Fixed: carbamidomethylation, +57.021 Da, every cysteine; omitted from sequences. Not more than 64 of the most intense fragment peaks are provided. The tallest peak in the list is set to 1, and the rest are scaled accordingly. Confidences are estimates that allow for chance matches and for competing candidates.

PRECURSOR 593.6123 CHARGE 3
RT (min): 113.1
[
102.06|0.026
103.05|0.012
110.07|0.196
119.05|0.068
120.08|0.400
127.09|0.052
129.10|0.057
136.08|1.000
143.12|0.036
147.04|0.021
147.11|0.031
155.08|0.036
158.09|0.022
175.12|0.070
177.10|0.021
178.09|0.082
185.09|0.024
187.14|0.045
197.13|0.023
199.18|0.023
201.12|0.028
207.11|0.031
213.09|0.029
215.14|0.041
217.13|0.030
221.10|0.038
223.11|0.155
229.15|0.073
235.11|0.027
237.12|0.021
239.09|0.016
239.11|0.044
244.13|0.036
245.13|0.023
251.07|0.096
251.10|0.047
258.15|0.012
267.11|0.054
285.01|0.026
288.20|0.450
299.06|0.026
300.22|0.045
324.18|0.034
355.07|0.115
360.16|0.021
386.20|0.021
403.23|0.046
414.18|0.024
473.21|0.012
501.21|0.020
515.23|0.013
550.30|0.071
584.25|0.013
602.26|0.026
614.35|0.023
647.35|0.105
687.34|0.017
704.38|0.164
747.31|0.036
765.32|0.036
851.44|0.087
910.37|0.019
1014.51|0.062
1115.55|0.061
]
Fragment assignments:
  136.08 Y immonium
  288.20 y(2)
  120.08 F immonium
  110.07 H immonium
  704.38 y(6)
  223.11 a(2)
  647.35 y(5)
  851.44 y(7)
  550.30 y(4)
  175.12 y(1)
  1014.51 y(8)
  1115.55 y(9)
  267.11 internal EH
  127.09 internal GP-CO
  251.10 b(2)
  403.23 y(3)
  239.11 internal HT
  221.10 internal HT-H2O
  765.32 b(6)
  747.31 b(6)-H2O
  155.08 internal GP
  324.18 y(5)++
  207.11 internal SF-CO
  217.13 internal PF-CO
  235.11 internal SF
  102.06 E immonium
  414.18 internal FEH
  245.13 internal PF
  158.09 y(1)-NH3
  360.16 internal PFD
  386.20 y(3)-NH3
  501.21 internal SFEH
  910.37 b(7)-H2O
  687.34 y(6)-NH3
Proposed peptide: YSFEHTYFGPFDLR (firm)
Calculated monoisotopic mass: 1777.8100 Da
Precursor error: +2.8 ppm
From protein: Ly6/PLAUR domain-containing protein 5 (LYPD5, Q6UWN5)
Taxon: Homo sapiens
Termini: one end was not made by the enzyme
Residues the ladder does not order: Y1-S2, F3-H5

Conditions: Sample source (organism): Homo sapiens. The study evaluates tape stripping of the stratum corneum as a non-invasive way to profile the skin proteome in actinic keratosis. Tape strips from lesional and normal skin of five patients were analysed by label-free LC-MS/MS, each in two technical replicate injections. Sample details: material: skin stratum corneum (tape strip); clinical group: actinic keratosis lesion. Digestion of the proteins employed trypsin. Fragmentation: HCD; instrument: Q Exactive.